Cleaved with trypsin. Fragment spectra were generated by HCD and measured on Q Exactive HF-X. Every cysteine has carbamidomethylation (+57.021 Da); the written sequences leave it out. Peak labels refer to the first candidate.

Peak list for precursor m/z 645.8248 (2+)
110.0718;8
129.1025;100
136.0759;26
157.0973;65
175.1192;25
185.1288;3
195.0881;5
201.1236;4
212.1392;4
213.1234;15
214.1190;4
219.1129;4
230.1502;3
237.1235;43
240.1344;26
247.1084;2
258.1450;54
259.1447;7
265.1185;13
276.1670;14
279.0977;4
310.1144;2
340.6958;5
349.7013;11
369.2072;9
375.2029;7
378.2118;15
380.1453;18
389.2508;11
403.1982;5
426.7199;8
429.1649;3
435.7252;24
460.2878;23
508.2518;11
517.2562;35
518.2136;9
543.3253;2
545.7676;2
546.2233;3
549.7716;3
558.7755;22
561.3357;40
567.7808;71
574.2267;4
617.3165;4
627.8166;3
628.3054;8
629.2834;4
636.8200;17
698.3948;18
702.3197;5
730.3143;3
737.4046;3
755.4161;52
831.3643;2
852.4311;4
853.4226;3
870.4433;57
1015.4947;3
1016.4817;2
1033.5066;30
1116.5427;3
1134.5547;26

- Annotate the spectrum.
  175.1192 y1 +R, 276.1670 y2 +T, 389.2508 y3 +L, 460.2878 y4 +A, 561.3357 y5 +T, 698.3948 y6 +H, 349.7013 y6²⁺, 755.4161 y7 +G, 378.2118 y7²⁺, 870.4433 y8 +D, 435.7252 y8²⁺, 1033.5066 y9 +Y, 517.2562 y9²⁺, 1134.5547 y10 +T, 567.7808 y10²⁺, 617.3165 y11²⁺ +V, 157.0973 b2 +GV, 258.1450 b3 +T, 730.3143 b7, 831.3643 b8 +T, 1116.5427 b11 +ALT, 558.7755 b11²⁺, 543.3253 y5-H2O, 340.6958 y6-H2O²⁺, 737.4046 y7-H2O, 369.2072 y7-H2O²⁺, 852.4311 y8-H2O, 853.4226 y8-NH3, 426.7199 y8-H2O²⁺, 1016.4817 y9-NH3, 240.1344 b3-H2O, 403.1982 b4-H2O, 129.1025 a2, 230.1502 a3, 702.3197 a7, 636.8200 precursor-H2O²⁺, 185.1288 int. AL, 195.0881 int. GH, 201.1236 int. VT, 237.1235 int. TY-CO, 247.1084 int. TY-H2O, 265.1185 int. TY, 279.0977 int. YD, 310.1144 int. DGH, 380.1453 int. TYD, 110.0718 imm. H, 136.0759 imm. Y

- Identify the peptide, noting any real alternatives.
  GVTYDGHTALTR, 99%

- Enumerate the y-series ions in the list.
  y1, y2, y3, y4, y5, y6, y7, y8, y9, y10 and y11.

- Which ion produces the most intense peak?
  Ion: a2. m/z: 129.1025. Corresponds to the first 2 residues (GV), charge 1+, minus CO.

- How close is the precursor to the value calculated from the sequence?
  The mass error is -1.1 ppm, as the calculated m/z is 645.8255.